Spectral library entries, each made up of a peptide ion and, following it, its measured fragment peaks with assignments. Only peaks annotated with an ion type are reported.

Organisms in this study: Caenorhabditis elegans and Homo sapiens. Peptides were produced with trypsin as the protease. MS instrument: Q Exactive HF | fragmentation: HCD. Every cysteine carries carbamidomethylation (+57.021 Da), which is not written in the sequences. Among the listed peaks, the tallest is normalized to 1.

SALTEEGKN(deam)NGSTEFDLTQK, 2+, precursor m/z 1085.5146
```
mz=159.077; rel=0.31; label=b2
mz=186.124; rel=0.24; label=int(GK)
mz=187.144; rel=0.09; label=int(LT-CO)
mz=197.128; rel=0.21; label=int(LT-H2O)
mz=203.103; rel=0.10; label=int(TE-CO)
mz=213.087; rel=0.12; label=int(TE-H2O)
mz=215.140; rel=0.20; label=int(LT)
mz=230.113; rel=0.24; label=int(TQ)
mz=231.098; rel=0.24; label=int(TE)
mz=244.165; rel=0.08; label=a3
mz=257.160; rel=0.31; label=y2-H2O
mz=258.145; rel=0.55; label=y2-NH3
mz=259.092; rel=0.13; label=int(EE)
mz=272.160; rel=0.47; label=b3
mz=275.171; rel=0.30; label=y2
mz=297.156; rel=0.13; label=int(EGK-H2O)
mz=315.166; rel=0.20; label=int(EGK)
mz=355.196; rel=0.29; label=b4-H2O
mz=360.140; rel=0.30; label=int(TEE)
mz=373.208; rel=0.36; label=b4
mz=376.219; rel=0.81; label=y3
mz=471.292; rel=0.12; label=y4-H2O
mz=484.239; rel=0.30; label=b5-H2O
mz=489.305; rel=0.63; label=y4
mz=502.247; rel=0.25; label=b5
mz=604.327; rel=0.33; label=y5
mz=613.284; rel=0.22; label=b6-H2O
mz=631.292; rel=0.21; label=b6
mz=670.300; rel=0.17; label=b7-H2O
mz=688.308; rel=0.13; label=b7
mz=751.395; rel=0.31; label=y6
mz=770.366; rel=0.17; label=y14++
mz=931.444; rel=0.58; label=b9
mz=949.933; rel=0.20; label=y17++
mz=981.478; rel=0.12; label=y8
mz=1006.469; rel=0.15; label=y18++
mz=1045.472; rel=0.29; label=b10
mz=1068.522; rel=0.11; label=y9
mz=1076.493; rel=0.23; label=precursor-H2O++
mz=1125.538; rel=0.43; label=y10
mz=1222.540; rel=0.11; label=y11-NH3
mz=1239.581; rel=0.59; label=y11
mz=1336.595; rel=0.13; label=y12-H2O
mz=1354.606; rel=1.00; label=y12
mz=1482.694; rel=0.14; label=y13
mz=1539.732; rel=0.60; label=y14
mz=1668.770; rel=0.18; label=y15
mz=1681.688; rel=0.26; label=b16
mz=1797.785; rel=0.15; label=y16
```
Confidence: 0.95
Could also be: SALTEEGKNN(deam)GSTEFDLTQK, 0.05